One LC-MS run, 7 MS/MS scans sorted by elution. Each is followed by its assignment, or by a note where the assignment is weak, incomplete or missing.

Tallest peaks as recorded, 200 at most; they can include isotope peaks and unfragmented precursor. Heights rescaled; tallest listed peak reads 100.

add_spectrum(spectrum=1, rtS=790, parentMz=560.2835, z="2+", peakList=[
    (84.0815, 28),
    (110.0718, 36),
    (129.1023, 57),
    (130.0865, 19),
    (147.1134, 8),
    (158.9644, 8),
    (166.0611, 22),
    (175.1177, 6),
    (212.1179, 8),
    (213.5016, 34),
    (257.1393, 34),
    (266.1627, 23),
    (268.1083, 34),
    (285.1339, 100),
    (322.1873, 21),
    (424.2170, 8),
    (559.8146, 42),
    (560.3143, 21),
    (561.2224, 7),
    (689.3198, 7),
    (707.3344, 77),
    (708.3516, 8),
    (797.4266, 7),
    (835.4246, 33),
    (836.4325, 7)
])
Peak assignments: y1+ +K = 147.1134, y3+ +NY = 424.2170, y6+ +PGE = 707.3344, y7+ +K = 835.4246, b2+ +FH = 285.1339, y1-H2O+ = 129.1023, y1-NH3+ = 130.0865, y6-H2O+ = 689.3198, a2+ = 257.1393, int(HK) = 266.1627, imm(K-NH3) = 84.0815, imm(H) = 110.0718, y7+ isotope = 836.4325
Peptide call: FHKPGENYK (0.90)
PTMs: none
Molecular formula: C52H74N14O14
Calculated mass: 1118.5509 Da
Bonds covered: 4 of 8
Residues the ladder does not order: F1-H2, P4-E6, N7-Y8

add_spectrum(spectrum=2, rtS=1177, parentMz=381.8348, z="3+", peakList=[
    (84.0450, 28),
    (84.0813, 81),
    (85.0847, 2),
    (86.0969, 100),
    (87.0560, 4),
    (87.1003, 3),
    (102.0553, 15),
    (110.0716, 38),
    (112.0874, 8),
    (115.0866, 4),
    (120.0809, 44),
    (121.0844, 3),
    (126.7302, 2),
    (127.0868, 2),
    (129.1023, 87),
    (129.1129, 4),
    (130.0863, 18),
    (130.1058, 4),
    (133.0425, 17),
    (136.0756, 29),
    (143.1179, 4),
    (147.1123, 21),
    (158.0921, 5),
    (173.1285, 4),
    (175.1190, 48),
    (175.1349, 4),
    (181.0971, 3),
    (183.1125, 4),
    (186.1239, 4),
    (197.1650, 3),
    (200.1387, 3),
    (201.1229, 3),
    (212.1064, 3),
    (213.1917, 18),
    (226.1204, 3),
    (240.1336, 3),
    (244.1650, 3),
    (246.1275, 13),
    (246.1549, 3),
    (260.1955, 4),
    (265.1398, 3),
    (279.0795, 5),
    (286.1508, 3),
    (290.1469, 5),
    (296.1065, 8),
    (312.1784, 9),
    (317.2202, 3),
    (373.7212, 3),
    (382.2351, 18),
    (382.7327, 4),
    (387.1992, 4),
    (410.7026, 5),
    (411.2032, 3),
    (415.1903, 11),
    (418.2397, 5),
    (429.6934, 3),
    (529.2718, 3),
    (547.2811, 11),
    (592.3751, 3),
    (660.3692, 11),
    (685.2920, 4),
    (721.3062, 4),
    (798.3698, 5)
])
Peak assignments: y1+ +R = 175.1190, y2+ +D = 290.1469, y3+ +K = 418.2397, y4+ +E = 547.2811, y5+ +I = 660.3692, y6++ +C(cam) = 410.7026, y1-NH3+ = 158.0921, y4-H2O+ = 529.2718, y4-H2O++ = 265.1398, a1+ = 133.0425, a2+ = 296.1065, imm(E-H2O) = 84.0450, imm(K-NH3) = 84.0813, imm(L/I) = 86.0969, imm(E) = 102.0553, imm(R-NH3) = 112.0874, imm(R) = 129.1129, imm(Y) = 136.0756, imm(K-NH3) isotope = 85.0847, imm(L/I) isotope = 87.1003, y6++ isotope = 411.2032
Peptide call: C(cam)YC(cam)IEKDR (0.95)
PTMs: carbamidomethylation on C1 and carbamidomethylation on C3
Molecular formula: C46H74N14O16S2
Calculated mass: 1142.4849 Da
Bonds covered: 6 of 7
Residues the ladder does not order: C1-Y2

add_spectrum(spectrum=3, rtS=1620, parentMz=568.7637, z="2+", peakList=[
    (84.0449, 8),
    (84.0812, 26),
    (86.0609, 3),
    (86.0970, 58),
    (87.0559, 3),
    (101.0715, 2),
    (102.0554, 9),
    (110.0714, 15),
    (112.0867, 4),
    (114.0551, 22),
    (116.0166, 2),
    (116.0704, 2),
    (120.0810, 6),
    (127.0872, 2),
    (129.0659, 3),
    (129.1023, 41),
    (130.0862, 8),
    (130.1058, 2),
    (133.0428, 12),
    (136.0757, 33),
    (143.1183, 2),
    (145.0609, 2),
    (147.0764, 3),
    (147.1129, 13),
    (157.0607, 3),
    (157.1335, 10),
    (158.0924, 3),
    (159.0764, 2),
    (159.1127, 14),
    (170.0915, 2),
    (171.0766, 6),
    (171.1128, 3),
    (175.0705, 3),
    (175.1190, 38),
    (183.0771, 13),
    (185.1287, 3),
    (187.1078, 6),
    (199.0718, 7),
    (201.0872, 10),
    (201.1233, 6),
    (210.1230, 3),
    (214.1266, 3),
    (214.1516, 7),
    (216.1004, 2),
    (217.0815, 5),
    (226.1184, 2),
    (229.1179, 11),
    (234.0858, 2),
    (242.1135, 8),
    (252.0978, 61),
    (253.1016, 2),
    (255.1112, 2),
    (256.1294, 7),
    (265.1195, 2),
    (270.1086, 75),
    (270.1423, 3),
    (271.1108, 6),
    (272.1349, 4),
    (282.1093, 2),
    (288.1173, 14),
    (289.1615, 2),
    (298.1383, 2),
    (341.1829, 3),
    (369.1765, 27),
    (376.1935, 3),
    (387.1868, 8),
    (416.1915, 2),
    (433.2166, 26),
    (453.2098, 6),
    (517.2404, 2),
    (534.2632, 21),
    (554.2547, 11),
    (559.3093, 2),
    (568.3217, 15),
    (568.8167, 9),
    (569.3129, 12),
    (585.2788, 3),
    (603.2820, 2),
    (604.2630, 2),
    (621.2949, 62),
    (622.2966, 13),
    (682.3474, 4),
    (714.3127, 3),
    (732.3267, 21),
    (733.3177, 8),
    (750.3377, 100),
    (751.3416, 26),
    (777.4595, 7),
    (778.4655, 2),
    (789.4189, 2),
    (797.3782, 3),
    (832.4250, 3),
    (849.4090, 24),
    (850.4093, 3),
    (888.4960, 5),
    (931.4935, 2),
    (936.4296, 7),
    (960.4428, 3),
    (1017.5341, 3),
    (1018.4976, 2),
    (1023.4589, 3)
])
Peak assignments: nothing assigned
Peptide call: none found

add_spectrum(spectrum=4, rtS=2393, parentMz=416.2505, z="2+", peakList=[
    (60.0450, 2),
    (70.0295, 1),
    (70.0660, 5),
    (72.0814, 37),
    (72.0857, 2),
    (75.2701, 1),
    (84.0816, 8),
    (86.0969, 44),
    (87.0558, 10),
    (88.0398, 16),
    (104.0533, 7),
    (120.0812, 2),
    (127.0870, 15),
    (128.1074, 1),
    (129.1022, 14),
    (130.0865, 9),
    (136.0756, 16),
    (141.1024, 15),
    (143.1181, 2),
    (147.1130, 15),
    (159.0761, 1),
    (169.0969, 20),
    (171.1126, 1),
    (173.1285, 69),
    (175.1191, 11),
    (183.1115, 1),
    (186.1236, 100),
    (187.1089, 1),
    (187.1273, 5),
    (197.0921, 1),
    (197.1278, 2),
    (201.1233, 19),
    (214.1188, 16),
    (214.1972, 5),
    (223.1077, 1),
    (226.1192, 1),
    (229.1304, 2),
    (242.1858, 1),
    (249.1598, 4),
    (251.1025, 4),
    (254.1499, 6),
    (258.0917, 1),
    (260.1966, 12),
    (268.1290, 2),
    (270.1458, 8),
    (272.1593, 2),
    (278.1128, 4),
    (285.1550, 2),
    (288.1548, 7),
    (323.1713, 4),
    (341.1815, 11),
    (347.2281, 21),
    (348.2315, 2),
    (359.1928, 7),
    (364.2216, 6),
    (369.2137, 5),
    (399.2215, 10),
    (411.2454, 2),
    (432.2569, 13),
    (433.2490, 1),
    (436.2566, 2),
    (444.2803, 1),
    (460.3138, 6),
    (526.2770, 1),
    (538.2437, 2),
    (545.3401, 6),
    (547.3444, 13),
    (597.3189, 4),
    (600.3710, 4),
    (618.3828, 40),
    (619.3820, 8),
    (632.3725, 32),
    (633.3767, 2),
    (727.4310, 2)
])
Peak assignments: y1+ +K = 147.1130, y2+ +L = 260.1966, y3+ +S = 347.2281, y4+ +L = 460.3138, y5+ +S = 547.3444, y6+ +A = 618.3828, b2+ +NV = 214.1188, b3+ +A = 285.1550, y1-H2O+ = 129.1022, y1-NH3+ = 130.0865, y2-H2O+ = 242.1858, y6-H2O+ = 600.3710, b2-NH3+ = 197.0921, b3-NH3+ = 268.1290, a1+ = 87.0558, a2+ = 186.1236, int(VA-CO) = 143.1181, int(AS) = 159.0761, int(VA) = 171.1126, int(SL-CO) = 173.1285, int(SL-H2O) = 183.1115, int(SL) = 201.1233, int(ASL-H2O) = 254.1499, int(SLS-H2O) = 270.1458, int(ASL) = 272.1593, int(SLS) = 288.1548, int(ASLS) = 359.1928, imm(S) = 60.0450, imm(V) = 72.0814, imm(K-NH3) = 84.0816, imm(L/I) = 86.0969, a2+ isotope = 187.1273, y3+ isotope = 348.2315, y6+ isotope = 619.3820
Peptide call: NVASLSLK (0.95)
PTMs: none
Molecular formula: C36H66N10O12
Calculated mass: 830.4862 Da
Bonds covered: 6 of 7
Residues the ladder does not order: N1-V2

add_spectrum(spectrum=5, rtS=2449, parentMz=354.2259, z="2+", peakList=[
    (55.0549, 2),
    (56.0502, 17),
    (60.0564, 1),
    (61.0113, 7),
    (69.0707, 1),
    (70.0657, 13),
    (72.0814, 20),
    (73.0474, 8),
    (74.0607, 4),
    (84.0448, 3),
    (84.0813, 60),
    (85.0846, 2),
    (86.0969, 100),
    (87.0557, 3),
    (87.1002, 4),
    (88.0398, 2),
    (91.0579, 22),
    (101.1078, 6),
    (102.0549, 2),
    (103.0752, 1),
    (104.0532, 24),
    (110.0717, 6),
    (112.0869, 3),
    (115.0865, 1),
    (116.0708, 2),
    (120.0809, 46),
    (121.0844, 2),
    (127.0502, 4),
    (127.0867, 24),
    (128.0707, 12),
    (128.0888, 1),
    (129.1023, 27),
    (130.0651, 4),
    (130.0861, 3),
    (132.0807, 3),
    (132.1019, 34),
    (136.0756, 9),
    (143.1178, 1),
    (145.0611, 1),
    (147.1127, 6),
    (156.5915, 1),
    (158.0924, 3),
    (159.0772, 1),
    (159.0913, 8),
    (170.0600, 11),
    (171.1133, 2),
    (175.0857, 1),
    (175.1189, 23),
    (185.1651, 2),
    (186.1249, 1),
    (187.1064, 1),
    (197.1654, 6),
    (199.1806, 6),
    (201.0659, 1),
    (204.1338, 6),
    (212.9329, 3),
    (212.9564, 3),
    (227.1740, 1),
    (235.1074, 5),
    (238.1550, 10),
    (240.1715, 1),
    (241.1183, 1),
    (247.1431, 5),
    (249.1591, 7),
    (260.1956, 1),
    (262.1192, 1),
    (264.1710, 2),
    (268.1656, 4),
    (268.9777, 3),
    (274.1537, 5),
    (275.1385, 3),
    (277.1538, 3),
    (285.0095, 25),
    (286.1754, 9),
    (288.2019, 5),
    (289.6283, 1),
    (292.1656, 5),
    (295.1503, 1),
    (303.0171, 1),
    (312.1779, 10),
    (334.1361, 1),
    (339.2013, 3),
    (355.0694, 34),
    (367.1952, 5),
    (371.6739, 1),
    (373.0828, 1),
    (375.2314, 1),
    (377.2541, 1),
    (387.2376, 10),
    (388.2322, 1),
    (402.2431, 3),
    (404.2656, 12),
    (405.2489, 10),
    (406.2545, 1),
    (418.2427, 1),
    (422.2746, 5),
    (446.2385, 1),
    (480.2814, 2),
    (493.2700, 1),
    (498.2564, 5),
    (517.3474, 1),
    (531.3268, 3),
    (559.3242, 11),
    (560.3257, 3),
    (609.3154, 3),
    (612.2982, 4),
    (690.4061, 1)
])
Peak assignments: nothing assigned
Peptide call: unassigned

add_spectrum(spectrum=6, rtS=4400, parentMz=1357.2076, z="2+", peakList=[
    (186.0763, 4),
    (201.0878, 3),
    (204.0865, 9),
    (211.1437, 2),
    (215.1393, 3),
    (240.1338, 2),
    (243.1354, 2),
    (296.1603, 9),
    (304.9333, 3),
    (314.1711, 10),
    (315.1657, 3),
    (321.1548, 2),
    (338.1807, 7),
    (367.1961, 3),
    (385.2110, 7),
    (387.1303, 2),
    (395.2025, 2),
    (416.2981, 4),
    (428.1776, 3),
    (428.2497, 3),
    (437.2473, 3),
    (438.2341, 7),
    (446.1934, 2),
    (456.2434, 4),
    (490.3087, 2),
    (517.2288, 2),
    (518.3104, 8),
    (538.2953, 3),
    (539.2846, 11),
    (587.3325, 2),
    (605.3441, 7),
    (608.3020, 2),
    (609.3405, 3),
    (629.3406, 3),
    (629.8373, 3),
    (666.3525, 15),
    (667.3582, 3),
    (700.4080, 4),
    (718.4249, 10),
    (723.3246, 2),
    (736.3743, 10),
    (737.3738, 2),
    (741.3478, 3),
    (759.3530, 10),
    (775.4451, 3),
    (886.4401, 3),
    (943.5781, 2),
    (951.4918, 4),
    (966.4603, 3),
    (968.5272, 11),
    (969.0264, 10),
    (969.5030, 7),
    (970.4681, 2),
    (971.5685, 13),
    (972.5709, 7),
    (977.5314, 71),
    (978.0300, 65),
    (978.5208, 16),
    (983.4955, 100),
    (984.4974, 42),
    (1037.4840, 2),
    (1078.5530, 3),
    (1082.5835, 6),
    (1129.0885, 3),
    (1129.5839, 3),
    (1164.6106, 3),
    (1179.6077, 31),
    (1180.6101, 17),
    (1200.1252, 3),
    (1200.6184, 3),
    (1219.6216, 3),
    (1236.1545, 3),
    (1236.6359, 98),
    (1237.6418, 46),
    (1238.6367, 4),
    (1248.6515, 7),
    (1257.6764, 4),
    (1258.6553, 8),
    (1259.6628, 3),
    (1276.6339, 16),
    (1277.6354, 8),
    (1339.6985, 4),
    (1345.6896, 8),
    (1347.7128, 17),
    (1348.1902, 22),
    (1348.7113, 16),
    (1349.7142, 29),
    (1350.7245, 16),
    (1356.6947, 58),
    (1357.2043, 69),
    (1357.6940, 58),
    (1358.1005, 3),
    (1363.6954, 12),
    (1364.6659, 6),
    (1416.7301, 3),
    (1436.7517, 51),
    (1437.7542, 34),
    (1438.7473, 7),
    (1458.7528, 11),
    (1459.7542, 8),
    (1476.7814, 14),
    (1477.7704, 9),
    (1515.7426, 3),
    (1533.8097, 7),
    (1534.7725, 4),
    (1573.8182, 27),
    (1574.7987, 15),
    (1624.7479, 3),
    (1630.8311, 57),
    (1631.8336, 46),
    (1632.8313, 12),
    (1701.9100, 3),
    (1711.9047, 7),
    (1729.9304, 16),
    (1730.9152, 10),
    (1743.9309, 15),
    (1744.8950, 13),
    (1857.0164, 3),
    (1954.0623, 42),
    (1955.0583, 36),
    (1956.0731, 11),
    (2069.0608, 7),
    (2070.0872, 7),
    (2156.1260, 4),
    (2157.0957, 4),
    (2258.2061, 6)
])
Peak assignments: nothing assigned
Peptide call: not identified

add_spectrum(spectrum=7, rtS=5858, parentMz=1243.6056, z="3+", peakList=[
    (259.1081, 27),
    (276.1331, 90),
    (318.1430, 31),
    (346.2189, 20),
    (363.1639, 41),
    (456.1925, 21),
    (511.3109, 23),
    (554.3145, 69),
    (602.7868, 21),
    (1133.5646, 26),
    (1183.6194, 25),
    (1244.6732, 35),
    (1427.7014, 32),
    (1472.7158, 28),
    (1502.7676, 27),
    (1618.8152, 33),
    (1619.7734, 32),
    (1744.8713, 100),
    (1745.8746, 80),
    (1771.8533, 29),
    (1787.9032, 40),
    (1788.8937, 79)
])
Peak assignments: nothing assigned
Peptide call: not identified

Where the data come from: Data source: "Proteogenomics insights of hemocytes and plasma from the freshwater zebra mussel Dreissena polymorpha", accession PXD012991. Species: Dreissena polymorpha. Proteins were cut into peptides with trypsin. Source instrument: Q Exactive.